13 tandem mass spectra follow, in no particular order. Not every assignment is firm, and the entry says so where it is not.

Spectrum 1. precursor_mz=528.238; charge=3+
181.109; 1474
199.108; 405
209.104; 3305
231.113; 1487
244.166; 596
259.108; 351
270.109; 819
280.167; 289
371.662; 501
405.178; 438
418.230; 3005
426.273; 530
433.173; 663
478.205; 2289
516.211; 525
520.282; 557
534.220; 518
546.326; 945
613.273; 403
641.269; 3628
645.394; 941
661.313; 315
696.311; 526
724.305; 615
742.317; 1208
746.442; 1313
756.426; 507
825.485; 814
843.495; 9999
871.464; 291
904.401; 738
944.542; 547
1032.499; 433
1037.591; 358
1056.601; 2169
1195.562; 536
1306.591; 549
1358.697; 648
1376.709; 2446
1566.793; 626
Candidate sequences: no confident match

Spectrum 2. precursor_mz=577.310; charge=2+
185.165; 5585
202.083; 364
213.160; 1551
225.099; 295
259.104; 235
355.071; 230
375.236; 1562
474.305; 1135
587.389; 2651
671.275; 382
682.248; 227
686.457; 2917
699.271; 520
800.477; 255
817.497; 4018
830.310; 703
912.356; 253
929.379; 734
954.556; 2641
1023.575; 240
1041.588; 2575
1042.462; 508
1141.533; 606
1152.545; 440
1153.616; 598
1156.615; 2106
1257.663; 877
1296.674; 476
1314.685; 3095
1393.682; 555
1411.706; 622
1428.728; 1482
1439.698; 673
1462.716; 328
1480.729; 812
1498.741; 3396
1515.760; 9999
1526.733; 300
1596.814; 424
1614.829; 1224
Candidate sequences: no confident match

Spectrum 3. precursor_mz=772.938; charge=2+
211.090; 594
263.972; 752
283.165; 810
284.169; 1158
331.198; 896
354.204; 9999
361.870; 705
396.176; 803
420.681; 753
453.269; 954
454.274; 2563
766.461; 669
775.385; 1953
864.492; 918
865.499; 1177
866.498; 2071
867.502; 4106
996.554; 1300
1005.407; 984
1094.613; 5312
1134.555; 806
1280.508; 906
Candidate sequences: unassigned

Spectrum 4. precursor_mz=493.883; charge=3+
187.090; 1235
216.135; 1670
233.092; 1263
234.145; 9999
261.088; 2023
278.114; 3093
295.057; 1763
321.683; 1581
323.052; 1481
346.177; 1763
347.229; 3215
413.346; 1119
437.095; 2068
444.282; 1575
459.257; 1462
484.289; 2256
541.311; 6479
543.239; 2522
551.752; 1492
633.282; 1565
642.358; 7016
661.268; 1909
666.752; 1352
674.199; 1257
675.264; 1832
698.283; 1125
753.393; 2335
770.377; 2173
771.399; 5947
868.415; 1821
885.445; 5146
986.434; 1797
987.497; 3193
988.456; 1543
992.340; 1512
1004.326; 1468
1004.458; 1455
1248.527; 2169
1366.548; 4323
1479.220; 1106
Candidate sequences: unknown

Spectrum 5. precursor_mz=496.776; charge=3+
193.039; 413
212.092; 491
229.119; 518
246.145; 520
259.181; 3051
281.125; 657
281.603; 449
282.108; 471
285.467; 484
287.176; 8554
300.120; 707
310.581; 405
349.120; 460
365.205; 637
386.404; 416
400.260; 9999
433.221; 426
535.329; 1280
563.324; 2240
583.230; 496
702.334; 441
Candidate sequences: no peptide assigned

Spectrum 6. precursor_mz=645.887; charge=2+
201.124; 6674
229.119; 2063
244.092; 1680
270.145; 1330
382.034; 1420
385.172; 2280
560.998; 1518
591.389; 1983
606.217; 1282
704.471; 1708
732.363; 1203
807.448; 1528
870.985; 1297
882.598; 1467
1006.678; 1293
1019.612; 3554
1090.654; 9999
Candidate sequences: {"TVATDVLFALLK": 0.90}
PTMs: none; Formula: C61H103N13O17; Calculated monoisotopic mass: 1289.7595 Da
Peak identities: y10 at 1090.654; b2 at 201.124; y9 at 1019.612; y5 at 591.389; y6 at 704.471

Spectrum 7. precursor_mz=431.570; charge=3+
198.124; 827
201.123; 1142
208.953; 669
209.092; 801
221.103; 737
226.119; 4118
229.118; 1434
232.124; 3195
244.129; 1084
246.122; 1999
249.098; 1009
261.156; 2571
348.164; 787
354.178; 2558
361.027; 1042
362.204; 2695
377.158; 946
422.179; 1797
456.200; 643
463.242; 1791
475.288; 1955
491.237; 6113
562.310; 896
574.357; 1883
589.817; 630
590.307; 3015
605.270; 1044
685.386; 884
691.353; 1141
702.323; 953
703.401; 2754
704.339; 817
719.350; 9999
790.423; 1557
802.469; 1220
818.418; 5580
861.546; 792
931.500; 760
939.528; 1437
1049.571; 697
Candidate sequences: none found

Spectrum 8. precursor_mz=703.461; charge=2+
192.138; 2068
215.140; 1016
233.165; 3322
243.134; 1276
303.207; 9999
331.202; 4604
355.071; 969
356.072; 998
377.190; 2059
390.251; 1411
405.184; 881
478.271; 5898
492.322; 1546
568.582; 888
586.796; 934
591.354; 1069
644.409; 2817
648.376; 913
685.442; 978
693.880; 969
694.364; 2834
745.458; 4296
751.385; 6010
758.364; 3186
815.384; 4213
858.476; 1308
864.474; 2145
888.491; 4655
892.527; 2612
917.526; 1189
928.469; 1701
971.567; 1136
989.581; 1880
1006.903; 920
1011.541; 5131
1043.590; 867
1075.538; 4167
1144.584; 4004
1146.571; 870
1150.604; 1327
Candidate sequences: no peptide assigned

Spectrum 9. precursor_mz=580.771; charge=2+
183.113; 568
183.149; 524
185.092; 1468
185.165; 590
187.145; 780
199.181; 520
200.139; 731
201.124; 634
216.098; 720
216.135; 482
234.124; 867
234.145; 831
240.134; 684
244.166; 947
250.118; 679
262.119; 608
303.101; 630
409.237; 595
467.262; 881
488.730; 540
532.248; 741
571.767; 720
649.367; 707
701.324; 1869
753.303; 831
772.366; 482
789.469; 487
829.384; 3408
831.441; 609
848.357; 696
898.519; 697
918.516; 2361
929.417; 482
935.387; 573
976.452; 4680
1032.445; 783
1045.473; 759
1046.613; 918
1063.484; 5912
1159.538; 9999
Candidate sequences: unknown

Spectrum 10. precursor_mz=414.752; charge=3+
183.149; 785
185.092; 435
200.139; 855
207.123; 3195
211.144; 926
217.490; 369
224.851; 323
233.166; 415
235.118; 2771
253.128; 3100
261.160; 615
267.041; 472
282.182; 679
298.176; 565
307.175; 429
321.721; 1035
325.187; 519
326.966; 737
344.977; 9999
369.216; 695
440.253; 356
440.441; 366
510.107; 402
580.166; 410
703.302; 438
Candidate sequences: no reliable match

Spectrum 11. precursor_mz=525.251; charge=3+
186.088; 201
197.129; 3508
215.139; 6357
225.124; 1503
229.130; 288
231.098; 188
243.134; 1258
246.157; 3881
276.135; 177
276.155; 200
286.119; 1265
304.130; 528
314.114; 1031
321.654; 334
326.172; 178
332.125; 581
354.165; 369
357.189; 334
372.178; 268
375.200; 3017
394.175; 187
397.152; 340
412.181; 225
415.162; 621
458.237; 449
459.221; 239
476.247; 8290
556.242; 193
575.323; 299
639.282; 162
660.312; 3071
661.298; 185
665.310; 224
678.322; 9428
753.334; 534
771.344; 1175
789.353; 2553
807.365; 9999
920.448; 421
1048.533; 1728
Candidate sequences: no confident match

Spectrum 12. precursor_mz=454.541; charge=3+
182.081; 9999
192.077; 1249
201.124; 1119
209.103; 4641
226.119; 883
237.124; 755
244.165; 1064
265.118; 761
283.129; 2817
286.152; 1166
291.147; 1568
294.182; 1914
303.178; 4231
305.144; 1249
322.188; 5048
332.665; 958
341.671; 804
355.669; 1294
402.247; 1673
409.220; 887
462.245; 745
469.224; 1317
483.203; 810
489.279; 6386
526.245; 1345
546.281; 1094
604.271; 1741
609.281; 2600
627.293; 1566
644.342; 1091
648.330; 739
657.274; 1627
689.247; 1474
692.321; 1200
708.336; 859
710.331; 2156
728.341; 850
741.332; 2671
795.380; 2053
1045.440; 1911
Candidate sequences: unknown

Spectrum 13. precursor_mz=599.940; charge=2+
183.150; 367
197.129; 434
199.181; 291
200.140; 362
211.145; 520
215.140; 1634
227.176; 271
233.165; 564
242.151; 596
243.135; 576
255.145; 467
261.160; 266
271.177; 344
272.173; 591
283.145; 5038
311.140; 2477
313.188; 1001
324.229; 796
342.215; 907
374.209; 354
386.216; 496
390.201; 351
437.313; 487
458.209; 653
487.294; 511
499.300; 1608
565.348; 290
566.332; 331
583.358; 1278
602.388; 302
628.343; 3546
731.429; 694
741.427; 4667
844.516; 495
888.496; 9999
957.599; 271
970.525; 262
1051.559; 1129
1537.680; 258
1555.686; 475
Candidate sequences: unknown

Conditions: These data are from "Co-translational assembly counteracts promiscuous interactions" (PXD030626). Sampled organism(s): Saccharomyces cerevisiae. Proteins were digested with trypsin. Source instrument: Orbitrap Fusion Lumos. Fragment m/z values are singly charged equivalents where a charge could be assigned, and as recorded otherwise.